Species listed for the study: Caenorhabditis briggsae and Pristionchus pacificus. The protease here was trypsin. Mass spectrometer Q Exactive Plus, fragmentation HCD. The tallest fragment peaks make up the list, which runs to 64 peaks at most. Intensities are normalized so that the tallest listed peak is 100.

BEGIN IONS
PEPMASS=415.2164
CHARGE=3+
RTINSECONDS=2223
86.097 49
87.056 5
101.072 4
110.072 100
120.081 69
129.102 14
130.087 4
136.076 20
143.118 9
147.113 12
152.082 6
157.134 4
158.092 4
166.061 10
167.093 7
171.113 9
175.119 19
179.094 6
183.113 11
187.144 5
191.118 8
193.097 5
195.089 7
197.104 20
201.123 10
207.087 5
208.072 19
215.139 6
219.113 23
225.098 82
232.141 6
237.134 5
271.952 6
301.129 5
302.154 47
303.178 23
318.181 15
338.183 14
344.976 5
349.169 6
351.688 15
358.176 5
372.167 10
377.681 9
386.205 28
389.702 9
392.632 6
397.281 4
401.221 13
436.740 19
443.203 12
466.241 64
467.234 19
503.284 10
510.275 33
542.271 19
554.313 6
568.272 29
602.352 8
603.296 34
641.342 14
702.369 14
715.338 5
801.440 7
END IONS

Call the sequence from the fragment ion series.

Charge 3+ and m/z 415.2164 put the neutral mass of the precursor at 1242.627 Da.

y series read C-terminus first; origin at water plus a proton (19.018):
y1 175.119: +156.101 = R
y2 232.141: +57.022 = G
y3 303.178: +71.037 = A
y4 466.241: +163.063 = Y
y5 603.296: +137.055 = H
y6 702.369: +99.073 = V
y7 801.440: +99.071 = V
Last y ion to MH+: 442.19 = residues not identified by this step

b-ion ladder, read starting at the N-terminus, from a single proton (1.007):
b2 225.098: +224.091 = a gap consistent with H + S
b3 372.167: +147.069 = F
b4 443.203: +71.036 = A
b5 542.271: +99.068 = V
b6 641.342: +99.071 = V

So far the sequence reads {224.091}FAVVHYAGR, with masses in place of the unread parts.

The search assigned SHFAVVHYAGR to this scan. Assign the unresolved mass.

- SH: calculated 224.091, observed 224.091
The peptide's calculated mass is 1242.626 Da.

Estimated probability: 99%
Fragment ions: 110.072 imm. H, 120.081 imm. F, 136.076 imm. Y, 143.118 int AV-CO, 158.092 y1-NH3, 171.113 int AV, 175.119 y1, 191.118 int FA-CO, 197.104 a2, 207.087 b2-H2O, 219.113 int FA, 225.098 b2, 232.141 y2, 237.134 int VH, 301.129 int HY, 302.154 y5++, 303.178 y3, 318.181 int FAV, 351.688 y6++, 372.167 b3, 386.205 y10+++, 389.702 b7++, 401.221 y7++, 436.740 y8++, 443.203 b4, 466.241 y4, 510.275 y9++, 542.271 b5, 603.296 y5, 641.342 b6, 702.369 y6, 801.440 y7